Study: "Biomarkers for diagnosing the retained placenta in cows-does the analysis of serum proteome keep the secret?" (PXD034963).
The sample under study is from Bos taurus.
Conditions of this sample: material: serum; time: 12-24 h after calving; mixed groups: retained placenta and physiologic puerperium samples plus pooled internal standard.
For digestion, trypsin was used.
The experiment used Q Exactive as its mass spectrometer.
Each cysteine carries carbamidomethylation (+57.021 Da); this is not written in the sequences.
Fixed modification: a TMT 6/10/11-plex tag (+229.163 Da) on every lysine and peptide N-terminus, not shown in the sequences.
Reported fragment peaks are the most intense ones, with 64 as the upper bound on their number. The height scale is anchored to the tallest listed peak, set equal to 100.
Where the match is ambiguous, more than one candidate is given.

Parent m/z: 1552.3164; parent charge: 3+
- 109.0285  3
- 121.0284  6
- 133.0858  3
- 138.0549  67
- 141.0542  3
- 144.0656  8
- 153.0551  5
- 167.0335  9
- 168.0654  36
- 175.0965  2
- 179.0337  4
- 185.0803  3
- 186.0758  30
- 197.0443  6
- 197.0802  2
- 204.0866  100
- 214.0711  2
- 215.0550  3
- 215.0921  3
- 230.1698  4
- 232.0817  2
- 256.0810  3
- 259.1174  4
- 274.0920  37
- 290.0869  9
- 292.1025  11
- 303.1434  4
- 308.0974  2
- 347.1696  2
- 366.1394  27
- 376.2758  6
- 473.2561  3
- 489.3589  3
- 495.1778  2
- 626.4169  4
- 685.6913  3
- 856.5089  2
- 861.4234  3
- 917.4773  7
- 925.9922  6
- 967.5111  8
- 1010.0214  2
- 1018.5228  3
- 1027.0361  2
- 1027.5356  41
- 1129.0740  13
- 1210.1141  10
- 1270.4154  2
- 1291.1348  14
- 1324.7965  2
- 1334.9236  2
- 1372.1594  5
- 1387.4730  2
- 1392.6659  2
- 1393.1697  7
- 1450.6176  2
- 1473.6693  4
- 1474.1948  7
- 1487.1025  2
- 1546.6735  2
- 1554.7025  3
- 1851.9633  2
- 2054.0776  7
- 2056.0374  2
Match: NENFNFTEHLK, glycosylated (about 2804 Da of glycan, composition uncertain), probability 90%
Measured neutral mass: 4653.927 Da
Peak annotations:
- 109.0285  3 (?)
- 121.0284  6 (?)
- 133.0858  3 (?)
- 138.0549  67 (HexNAc fragment)
- 141.0542  3 (?)
- 144.0656  8 (HexNAc fragment)
- 153.0551  5 (?)
- 167.0335  9 (?)
- 168.0654  36 (HexNAc-2H2O)
- 175.0965  2 (?)
- 179.0337  4 (?)
- 185.0803  3 (?)
- 186.0758  30 (HexNAc-H2O)
- 197.0443  6 (?)
- 197.0802  2 (?)
- 204.0866  100 (HexNAc)
- 214.0711  2 (?)
- 215.0550  3 (?)
- 215.0921  3 (?)
- 230.1698  4 (whole tag)
- 232.0817  2 (?)
- 256.0810  3 (?)
- 259.1174  4 (?)
- 274.0920  37 (NeuAc-H2O)
- 290.0869  9 (?)
- 292.1025  11 (NeuAc)
- 303.1434  4 (?)
- 308.0974  2 (?)
- 347.1696  2 (?)
- 366.1394  27 (HexHexNAc)
- 376.2758  6 (y1)
- 473.2561  3 (b2)
- 489.3589  3 (y2)
- 495.1778  2 (?)
- 626.4169  4 (y3)
- 685.6913  3 (?)
- 856.5089  2 (y5)
- 861.4234  3 (?)
- 917.4773  7 (?)
- 925.9922  6 (Y0²⁺)
- 967.5111  8 (?)
- 1010.0214  2 (?)
- 1018.5228  3 (?)
- 1027.0361  2 (?)
- 1027.5356  41 (Y1²⁺)
- 1129.0740  13 (Y2²⁺)
- 1210.1141  10 (?)
- 1270.4154  2 (?)
- 1291.1348  14 (Y4²⁺)
- 1324.7965  2 (?)
- 1334.9236  2 (?)
- 1372.1594  5 (Y5²⁺)
- 1387.4730  2 (?)
- 1392.6659  2 (?)
- 1393.1697  7 (?)
- 1450.6176  2 (?)
- 1473.6693  4 (?)
- 1474.1948  7 (?)
- 1487.1025  2 (?)
- 1546.6735  2 (?)
- 1554.7025  3 (?)
- 1851.9633  2 (?)
- 2054.0776  7 (?)
- 2056.0374  2 (?)